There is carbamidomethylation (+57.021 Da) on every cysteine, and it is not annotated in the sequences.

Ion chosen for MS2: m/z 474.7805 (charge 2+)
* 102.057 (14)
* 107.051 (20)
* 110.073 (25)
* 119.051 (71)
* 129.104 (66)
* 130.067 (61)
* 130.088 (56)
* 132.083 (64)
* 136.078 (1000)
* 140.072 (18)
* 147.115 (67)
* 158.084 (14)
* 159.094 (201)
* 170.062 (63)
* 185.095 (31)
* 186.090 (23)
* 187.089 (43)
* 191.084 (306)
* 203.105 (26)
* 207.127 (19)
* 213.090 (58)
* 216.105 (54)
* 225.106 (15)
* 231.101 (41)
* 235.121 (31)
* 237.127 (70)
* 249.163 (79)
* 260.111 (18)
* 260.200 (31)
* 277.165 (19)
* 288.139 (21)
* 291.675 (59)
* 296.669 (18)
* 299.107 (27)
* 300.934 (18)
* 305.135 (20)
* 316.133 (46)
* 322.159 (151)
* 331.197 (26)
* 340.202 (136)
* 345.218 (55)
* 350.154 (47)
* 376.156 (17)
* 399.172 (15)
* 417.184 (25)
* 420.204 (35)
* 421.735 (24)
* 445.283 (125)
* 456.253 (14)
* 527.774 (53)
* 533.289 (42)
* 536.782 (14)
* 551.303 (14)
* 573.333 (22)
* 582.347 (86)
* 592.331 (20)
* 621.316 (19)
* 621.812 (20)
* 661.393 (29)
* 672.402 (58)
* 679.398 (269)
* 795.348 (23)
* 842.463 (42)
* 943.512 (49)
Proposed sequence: YLVVEPTK
ID confidence: 0.90
Other contenders: none
Chemical formula: C45H73N9O13 | Error: +14.4 ppm | Protein match: RNA-binding protein KhpB (jag, A0AAW9K8E4) | Order taken from the database: Y1-L2, V4-E5, P6-T7
Identified fragments: 136.08 imm(Y), 249.16 a2, 147.12 y1, 129.10 y1-H2O, 672.40 y6, 130.09 y1-NH3, 345.22 y3, 573.33 y5, 456.25 y4-H2O

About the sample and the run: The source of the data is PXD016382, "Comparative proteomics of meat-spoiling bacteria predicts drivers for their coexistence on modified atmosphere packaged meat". Recorded for this sample: material: bacterial cells; medium: meat simulation medium; time: exponential growth phase. The digest was prepared with trypsin. Fragment spectra were generated by HCD and measured on Q Exactive HF-X.